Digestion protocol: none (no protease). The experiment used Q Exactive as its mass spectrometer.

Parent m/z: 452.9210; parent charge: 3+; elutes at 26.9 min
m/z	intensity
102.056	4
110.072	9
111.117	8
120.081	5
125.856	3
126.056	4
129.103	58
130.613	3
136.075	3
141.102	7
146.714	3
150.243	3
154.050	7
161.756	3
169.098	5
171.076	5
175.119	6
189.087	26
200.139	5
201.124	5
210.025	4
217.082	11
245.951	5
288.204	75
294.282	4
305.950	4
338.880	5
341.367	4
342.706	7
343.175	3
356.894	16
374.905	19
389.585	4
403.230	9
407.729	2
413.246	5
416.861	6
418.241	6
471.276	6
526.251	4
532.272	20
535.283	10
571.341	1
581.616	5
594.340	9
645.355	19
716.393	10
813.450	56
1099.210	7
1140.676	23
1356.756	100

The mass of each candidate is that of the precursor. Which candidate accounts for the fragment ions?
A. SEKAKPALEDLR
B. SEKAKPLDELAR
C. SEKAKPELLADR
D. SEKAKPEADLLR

Select A (SEKAKPALEDLR). Matched b and y ions: 12 for A, 6 for B, 6 for C and 8 for D.

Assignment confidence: confident
Labelled peaks: 102.056 is imm E, 141.102 is internal PA-CO, 169.098 is internal PA, 175.119 is y1, 189.087 is a2, 200.139 is internal KA, 217.082 is b2, 288.204 is y2, 403.230 is y3, 413.246 is b8++, 471.276 is y8++, 526.251 is internal PALED, 532.272 is y4, 535.283 is b10++, 645.355 is y5, 716.393 is y6, 813.450 is y7, 1140.676 is y10, 1356.756 is prec